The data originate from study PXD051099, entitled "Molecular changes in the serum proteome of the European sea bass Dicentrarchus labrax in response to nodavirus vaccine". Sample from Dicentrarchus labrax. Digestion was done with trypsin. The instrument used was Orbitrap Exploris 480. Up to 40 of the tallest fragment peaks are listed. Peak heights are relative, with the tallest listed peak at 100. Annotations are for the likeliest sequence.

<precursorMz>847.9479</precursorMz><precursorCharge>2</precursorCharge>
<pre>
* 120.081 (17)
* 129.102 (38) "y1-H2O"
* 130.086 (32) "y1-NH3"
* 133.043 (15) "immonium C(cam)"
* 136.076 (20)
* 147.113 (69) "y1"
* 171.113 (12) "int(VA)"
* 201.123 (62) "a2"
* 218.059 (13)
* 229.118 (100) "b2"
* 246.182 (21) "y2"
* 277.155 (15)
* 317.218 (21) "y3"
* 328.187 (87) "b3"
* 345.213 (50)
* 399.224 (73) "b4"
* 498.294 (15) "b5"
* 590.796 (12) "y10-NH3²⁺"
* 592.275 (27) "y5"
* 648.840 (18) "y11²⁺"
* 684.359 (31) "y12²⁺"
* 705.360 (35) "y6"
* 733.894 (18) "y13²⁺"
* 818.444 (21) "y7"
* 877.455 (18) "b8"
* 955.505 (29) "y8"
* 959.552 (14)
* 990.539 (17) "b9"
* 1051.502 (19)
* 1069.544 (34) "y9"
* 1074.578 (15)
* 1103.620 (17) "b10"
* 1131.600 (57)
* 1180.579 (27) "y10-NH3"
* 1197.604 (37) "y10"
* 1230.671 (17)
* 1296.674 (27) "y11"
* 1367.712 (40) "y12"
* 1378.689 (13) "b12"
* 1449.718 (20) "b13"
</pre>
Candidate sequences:
1. DLVAVQNHIIC[+57.0215]DAVK 0.99
Modified residues: carbamidomethylation on C11
Chemical formula: C73H123N21O23S
Precursor error: -0.5 ppm
Species: Dicentrarchus labrax
Observed mass: 1693.881 Da
Likely co-fragmented peptide: FTGC[+57.0215]VGDSGSLNAAVLK (2+, m/z 848.42): 959.552: y10; 1074.578: y11; 1131.600: y12; 1230.671: y13